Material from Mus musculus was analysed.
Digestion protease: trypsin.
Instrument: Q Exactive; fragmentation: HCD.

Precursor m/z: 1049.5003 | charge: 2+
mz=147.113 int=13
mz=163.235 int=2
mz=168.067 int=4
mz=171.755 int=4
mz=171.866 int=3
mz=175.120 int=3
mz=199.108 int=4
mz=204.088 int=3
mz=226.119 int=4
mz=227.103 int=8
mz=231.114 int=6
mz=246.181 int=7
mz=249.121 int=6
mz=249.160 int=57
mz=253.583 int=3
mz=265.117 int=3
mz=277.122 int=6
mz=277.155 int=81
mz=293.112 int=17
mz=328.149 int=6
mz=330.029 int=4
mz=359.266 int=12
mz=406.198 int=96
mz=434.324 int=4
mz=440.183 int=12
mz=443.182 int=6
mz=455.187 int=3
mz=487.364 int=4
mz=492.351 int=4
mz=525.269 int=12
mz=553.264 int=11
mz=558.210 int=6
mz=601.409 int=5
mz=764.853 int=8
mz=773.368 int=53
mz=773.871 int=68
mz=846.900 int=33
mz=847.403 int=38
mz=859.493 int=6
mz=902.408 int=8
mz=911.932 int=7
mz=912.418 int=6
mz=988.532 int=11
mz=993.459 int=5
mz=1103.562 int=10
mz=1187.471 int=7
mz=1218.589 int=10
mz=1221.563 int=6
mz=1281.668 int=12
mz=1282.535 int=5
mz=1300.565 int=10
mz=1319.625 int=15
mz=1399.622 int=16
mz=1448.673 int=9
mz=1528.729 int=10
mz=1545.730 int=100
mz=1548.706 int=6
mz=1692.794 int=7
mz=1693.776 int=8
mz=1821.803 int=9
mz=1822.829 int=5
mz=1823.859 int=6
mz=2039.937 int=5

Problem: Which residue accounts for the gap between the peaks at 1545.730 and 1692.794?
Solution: They sit 147.064 apart, and that matches phenylalanine (F) (residue mass 147.068).

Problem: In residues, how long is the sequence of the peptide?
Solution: It contains 17 residues.

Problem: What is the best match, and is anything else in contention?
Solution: IYEFPETDDEEENKLVK
Estimated confidence: 99%
Not ruled out: none in contention

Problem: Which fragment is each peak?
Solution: {"y1": 147.113, "internal PE-CO": 199.108, "internal PE": 227.103, "y2": 246.181, "a2": 249.160, "internal YE-CO": 265.117, "b2": 277.155, "internal YE": 293.112, "internal PET": 328.149, "y3": 359.266, "b3": 406.198, "internal YEF": 440.183, "y4": 487.364, "a4": 525.269, "b4": 553.264, "y5": 601.409, "y13-NH3++": 764.853, "y13++": 773.368, "y13++ 13C": 773.871, "y14++": 846.900, "y14++ 13C": 847.403, "y7": 859.493, "y15-H2O++": 902.408, "y8": 988.532, "y9": 1103.562, "y10": 1218.589, "y11": 1319.625, "y12": 1448.673, "y13": 1545.730, "y14": 1692.794}

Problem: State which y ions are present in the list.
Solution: y1, y2, y3, y4, y5, y7, y8, y9, y10, y11, y12, y13 and y14.

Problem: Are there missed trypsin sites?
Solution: 1; cleavage was missed after K14.

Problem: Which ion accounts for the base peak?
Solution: m/z 1545.730 corresponds to y13, i.e. the last 13 residues (PETDDEEENKLVK), charge 1+.